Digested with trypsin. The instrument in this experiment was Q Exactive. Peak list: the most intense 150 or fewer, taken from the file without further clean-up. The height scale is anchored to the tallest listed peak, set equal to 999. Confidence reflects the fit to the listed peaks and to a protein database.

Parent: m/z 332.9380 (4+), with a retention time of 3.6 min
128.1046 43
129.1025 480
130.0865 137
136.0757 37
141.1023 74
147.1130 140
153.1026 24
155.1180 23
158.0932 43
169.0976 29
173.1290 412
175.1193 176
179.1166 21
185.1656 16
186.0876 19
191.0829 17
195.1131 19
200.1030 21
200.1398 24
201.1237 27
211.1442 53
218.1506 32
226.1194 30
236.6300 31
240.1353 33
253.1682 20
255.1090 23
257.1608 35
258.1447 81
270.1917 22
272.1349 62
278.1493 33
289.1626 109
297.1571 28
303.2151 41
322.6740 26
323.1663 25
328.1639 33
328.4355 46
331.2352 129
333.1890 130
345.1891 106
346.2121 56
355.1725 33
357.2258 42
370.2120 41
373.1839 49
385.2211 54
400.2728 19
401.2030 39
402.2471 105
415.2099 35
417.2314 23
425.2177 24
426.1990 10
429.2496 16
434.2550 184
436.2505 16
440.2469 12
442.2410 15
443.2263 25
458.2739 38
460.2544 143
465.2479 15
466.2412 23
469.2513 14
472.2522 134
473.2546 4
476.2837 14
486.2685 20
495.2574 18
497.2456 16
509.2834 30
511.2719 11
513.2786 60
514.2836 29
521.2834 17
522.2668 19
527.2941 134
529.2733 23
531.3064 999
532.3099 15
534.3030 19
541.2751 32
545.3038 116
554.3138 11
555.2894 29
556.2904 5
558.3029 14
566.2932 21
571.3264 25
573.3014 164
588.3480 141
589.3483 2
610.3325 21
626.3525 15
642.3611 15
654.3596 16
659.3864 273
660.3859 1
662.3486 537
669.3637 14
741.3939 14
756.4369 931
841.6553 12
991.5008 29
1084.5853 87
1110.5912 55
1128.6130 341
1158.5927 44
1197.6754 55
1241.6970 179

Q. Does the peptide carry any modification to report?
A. The answer is no.

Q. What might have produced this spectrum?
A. SIRDTPAKNAQK
P(correct): 0.99

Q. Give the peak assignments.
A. 129.1025 = y1-H2O, 130.0865 = y1-NH3, 141.1023 = internal PA-CO, 147.1130 = y1, 158.0932 = internal NA-CO, 169.0976 = internal PA, 173.1290 = a2, 179.1166 = b3++, 186.0876 = internal NA, 200.1030 = internal AQ, 200.1398 = internal AK, 201.1237 = b2, 236.6300 = b4++, 257.1608 = y2-H2O, 258.1447 = y2-NH3, 270.1917 = internal IR, 272.1349 = internal RD, 278.1493 = b5-H2O++, 328.4355 = p-H2O++++, 346.2121 = y3, 355.1725 = internal RDT-H2O, 357.2258 = b3, 370.2120 = y7-NH3++, 373.1839 = internal RDT, 385.2211 = internal IRD, 429.2496 = y8++, 442.2410 = y4-H2O, 443.2263 = y4-NH3, 460.2544 = y4, 472.2522 = b4, 473.2546 = b4 iso1, 486.2685 = internal IRDT, 545.3038 = a5, 555.2894 = b5-H2O, 556.2904 = b5-H2O iso1, 571.3264 = y5-NH3, 573.3014 = b5, 588.3480 = y5, 589.3483 = y5 iso1, 610.3325 = internal PAKNAQ, 642.3611 = y6-NH3, 659.3864 = y6, 660.3859 = y6 iso1, 741.3939 = b7, 756.4369 = y7, 1128.6130 = y10, 1241.6970 = y11

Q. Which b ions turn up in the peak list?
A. b2, b3, b4, b5 and b7.

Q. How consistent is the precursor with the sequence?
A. The calculated m/z comes out at 332.9375, for an error of +1.6 ppm.

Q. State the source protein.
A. Nucleophosmin (NPM1, A0A0D9RBD8, Chlorocebus sabaeus), residues 195 to 206.

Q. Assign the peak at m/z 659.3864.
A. At m/z 659.3864 the ion is y6, which denotes the last 6 residues (AKNAQK), charge 1+.